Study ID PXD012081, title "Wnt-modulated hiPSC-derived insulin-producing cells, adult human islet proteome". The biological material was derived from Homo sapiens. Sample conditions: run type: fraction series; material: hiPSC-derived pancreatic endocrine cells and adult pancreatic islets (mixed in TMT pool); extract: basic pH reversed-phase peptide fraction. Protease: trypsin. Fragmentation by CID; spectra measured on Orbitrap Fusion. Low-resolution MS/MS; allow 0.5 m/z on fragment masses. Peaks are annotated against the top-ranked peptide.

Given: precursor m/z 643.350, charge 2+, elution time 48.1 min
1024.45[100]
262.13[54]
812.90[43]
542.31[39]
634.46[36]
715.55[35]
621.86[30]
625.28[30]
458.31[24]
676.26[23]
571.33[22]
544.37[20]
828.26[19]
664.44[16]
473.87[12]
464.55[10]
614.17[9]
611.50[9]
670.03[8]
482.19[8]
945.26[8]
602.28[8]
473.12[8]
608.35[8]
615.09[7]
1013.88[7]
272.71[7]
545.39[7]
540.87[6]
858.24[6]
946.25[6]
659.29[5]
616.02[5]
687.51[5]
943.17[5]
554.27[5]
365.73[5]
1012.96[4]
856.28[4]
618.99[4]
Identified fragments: 262.13: y2 +SR, 571.33: y5 +PPD, 828.26: y8 +GSL, 458.31: b2 +(+229.16)-LD, 602.28: b4 +GS, 715.55: b5 +L, 1024.45: b8 +PPD, 554.27: y5-NH3, 634.46: prec-H2O(2+)
Sequence: (+229.16)-LDGSLPPDSR, very high
Modified residues: a TMT 6/10/11-plex tag on the N-terminus | Molecular formula: C52[13C]4H93N14[15N]O19 | Theoretical neutral mass: 1284.6877 Da | Share of listed intensity explained: 46% | Bond coverage: 4 of 9 | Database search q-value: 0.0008 | Protein: Basement membrane-specific heparan sulfate proteoglycan core protein (HSPG2, P98160) | Residues: 3611-3620